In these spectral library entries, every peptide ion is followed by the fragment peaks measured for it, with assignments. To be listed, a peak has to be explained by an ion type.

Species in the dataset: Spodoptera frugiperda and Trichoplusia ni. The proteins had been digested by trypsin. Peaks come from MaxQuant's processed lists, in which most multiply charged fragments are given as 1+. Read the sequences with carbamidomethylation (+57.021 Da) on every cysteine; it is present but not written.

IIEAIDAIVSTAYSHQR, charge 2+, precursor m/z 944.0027
199.181	19	a(2)
227.176	16	b(2)
314.170	11	IEA internal
356.220	16	b(3)
427.256	36	b(4)
429.198	9	EAID internal
726.404	16	b(7)
949.448	67	y(8)
1048.516	93	y(9)
1161.596	42	y(10)
1232.636	49	y(11)
1347.669	100	y(12)
Chance of being right: 99%